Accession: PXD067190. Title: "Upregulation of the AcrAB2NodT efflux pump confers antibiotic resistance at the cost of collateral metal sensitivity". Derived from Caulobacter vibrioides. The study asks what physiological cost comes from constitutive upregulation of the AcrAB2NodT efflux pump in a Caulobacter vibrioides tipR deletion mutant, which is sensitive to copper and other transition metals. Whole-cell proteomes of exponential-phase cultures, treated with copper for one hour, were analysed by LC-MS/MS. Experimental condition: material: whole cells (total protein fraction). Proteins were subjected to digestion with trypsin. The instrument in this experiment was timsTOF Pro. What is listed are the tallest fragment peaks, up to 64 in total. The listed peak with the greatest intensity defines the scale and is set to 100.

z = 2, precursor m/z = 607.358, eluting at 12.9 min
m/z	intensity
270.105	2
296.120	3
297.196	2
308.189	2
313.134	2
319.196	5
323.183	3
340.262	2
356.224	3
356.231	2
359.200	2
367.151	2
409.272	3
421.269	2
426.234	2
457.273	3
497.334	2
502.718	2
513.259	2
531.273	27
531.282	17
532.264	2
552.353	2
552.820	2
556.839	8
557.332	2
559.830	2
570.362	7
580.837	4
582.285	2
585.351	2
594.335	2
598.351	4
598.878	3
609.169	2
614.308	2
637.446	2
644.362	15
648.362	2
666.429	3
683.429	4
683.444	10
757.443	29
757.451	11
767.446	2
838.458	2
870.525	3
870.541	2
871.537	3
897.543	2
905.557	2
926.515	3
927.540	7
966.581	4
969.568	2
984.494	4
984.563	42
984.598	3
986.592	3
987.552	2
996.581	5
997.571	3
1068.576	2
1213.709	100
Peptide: TKGGIIIPDTAK (prob. 0.99)
Elemental formula: C54H96N14O17 | Monoisotopic mass: 1212.7078 Da | Source protein: Co-chaperonin GroES (groES, P0CAU0) | Location: 21-32 | Neutral mass: 1212.701 Da | Stretches of unproven order: P8-D9, A11-K12
Fragment ions:
270.105	2	none
296.120	3	none
297.196	2	none
308.189	2	none
313.134	2	none
319.196	5	y3
323.183	3	none
340.262	2	none
356.224	3	none
356.231	2	none
359.200	2	none
367.151	2	none
409.272	3	none
421.269	2	none
426.234	2	none
457.273	3	b5
497.334	2	none
502.718	2	none
513.259	2	y5-H2O
531.273	27	y5
531.282	17	none
532.264	2	none
552.353	2	b6-H2O
552.820	2	none
556.839	8	y11++
557.332	2	none
559.830	2	none
570.362	7	b6
580.837	4	none
582.285	2	none
585.351	2	none
594.335	2	none
598.351	4	parent-H2O++
598.878	3	none
609.169	2	none
614.308	2	none
637.446	2	none
644.362	15	y6
648.362	2	none
666.429	3	b7-NH3
683.429	4	none
683.444	10	b7
757.443	29	y7
757.451	11	none
767.446	2	none
838.458	2	none
870.525	3	y8
870.541	2	none
871.537	3	none
897.543	2	none
905.557	2	none
926.515	3	none
927.540	7	y9
966.581	4	y10-H2O
969.568	2	none
984.494	4	none
984.563	42	y10
984.598	3	none
986.592	3	none
987.552	2	none
996.581	5	b10
997.571	3	none
1068.576	2	none
1213.709	100	parent